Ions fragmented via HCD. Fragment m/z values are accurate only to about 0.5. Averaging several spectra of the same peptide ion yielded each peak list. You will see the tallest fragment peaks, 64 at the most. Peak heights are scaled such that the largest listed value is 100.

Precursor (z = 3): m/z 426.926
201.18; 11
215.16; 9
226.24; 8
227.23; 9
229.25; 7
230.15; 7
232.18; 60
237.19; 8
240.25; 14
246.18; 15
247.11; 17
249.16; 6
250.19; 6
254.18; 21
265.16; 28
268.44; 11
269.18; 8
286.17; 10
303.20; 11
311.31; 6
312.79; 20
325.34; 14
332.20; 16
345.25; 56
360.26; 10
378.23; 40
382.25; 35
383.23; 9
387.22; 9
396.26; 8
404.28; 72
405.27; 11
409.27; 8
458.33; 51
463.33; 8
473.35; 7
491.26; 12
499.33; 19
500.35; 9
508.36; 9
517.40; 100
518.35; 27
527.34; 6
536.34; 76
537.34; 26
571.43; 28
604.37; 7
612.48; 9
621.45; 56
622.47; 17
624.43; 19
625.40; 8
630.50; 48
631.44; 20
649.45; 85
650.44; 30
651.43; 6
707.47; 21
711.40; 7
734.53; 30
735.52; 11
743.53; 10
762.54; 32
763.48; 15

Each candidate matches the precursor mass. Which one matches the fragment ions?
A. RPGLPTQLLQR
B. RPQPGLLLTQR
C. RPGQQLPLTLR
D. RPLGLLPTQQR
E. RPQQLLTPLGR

Answer B: RPQPGLLLTQR.

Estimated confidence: 0.99
Ions assigned:
* 226.24 = a2
* 237.19 = b2-NH3
* 240.25 = b4^2
* 254.18 = b2
* 286.17 = y2-NH3
* 303.20 = y2
* 325.34 = b6^2
* 382.25 = b3
* 383.23 = b3 13C
* 387.22 = y3-NH3
* 404.28 = y3
* 405.27 = y3 13C
* 499.33 = y4-H2O
* 517.40 = y4
* 536.34 = b5
* 537.34 = b5 13C
* 630.50 = y5
* 649.45 = b6
* 650.44 = b6 13C
* 743.53 = y6
* 762.54 = b7
* 763.48 = b7 13C